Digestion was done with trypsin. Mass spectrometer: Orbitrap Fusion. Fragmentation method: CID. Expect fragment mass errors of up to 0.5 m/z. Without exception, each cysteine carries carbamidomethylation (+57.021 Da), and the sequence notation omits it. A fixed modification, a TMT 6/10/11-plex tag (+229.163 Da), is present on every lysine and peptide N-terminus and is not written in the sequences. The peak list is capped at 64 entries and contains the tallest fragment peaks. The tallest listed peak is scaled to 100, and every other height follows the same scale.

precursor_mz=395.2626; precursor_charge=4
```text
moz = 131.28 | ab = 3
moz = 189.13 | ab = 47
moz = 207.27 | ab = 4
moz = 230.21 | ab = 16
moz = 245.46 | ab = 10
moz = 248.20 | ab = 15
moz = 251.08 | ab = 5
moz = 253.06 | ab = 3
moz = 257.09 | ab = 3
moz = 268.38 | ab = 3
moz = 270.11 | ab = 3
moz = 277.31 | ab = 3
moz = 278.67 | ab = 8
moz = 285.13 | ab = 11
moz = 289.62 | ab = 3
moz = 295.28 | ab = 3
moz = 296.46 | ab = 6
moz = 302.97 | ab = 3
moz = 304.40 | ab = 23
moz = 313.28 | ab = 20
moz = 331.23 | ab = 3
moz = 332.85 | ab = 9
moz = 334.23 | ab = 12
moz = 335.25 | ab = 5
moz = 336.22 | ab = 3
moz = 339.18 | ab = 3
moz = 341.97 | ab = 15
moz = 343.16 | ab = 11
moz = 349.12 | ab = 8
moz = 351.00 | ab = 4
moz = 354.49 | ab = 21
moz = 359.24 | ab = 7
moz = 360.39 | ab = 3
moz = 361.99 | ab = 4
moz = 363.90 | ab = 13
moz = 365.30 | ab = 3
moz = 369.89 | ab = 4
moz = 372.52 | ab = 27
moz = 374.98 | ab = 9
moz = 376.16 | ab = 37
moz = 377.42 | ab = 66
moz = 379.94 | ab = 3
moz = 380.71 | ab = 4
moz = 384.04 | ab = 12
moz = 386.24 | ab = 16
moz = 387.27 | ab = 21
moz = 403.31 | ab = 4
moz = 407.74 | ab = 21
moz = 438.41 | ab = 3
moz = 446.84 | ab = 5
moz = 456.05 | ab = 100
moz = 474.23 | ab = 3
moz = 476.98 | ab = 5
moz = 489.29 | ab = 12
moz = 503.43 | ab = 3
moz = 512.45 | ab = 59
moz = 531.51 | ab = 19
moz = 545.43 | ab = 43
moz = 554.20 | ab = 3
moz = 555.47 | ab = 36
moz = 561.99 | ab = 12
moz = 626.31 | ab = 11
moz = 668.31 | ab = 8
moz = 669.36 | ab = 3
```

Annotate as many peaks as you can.
y1 (376.16) | y2 (489.29) | y3 (626.31) | y4++ (387.27) | y5++ (456.05) | y5+++ (304.40) | y6++ (512.45) | y6+++ (341.97) | y7++ (561.99) | y7+++ (374.98) | b3 (555.47) | b4 (668.31) | b5++ (403.31) | b7++ (545.43) | b4 M+1 (669.36)

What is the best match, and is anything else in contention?
#1 IIVLHFHLK: secure